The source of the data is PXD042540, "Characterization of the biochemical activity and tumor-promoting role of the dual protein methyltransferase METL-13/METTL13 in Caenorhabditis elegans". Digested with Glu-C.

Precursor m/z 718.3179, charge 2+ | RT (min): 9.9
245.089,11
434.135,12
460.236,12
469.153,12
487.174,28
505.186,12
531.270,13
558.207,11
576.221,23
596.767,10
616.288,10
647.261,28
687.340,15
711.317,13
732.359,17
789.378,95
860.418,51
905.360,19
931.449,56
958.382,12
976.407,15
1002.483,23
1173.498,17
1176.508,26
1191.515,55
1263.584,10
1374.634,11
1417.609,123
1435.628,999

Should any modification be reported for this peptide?
Yes. The peptide carries the following: deamidation on N1.

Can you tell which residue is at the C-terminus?
Glutamate (E)

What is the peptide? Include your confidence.
N[+0.9840]GSSSAAAGNSASKPE - confident

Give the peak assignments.
460.24 y4; 531.27 y5; 732.36 y7; 789.38 y8; 860.42 y9; 931.45 y10; 1002.48 y11; 1263.58 y14; 505.19 b6; 576.22 b7; 647.26 b8; 905.36 b11; 976.41 b12; 1191.52 b14; 487.17 b6-H2O; 558.21 b7-H2O; 958.38 b12-H2O; 1173.50 b14-H2O; 1435.63 p

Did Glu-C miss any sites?
No.

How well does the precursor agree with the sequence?
Since the calculated m/z is 718.3184, the error works out to -0.7 ppm.

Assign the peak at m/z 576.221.
The peak at m/z 576.221 is the ion b7, which here means the first 7 residues (NGSSSAA), charge 1+.

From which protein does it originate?
Chromo domain-containing protein cec-1 (cec-1, P34618), residues 270 to 285.